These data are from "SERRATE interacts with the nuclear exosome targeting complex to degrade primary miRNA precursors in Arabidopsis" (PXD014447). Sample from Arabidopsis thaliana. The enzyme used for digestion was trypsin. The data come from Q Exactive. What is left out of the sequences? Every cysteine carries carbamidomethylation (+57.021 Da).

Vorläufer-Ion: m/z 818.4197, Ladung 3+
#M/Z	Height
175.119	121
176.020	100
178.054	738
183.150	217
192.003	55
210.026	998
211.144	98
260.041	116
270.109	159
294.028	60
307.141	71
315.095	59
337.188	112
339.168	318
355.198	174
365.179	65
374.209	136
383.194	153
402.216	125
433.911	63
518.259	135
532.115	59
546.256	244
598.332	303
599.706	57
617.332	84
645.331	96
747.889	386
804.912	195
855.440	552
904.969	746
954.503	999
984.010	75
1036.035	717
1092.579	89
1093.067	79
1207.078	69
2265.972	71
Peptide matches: {"N[Deamidated]GPIYVVTNPSDNPTRPSPGTLR": 0.90}
Modified residues: deamidation on N1 | Molecular formula: C106H169N31O36 | Error: +1.1 ppm | Bond coverage: 9 of 22 | Measured neutral mass: 2452.237 Da
Labelled peaks: y1 at 175.119, int(PI-CO) at 183.150, int(PI) at 211.144, b3 at 270.109, int(PSPG) at 339.168, a4 at 355.198, b4-H2O at 365.179, int(PIY) at 374.209, b4 at 383.194, a5 at 518.259, b5 at 546.256, y11++ at 598.332, a6 at 617.332, b6 at 645.331, y14++ at 747.889, y15++ at 804.912, y16++ at 855.440, y17++ at 904.969, y18++ at 954.503, y19++ at 1036.035, y20++ at 1092.579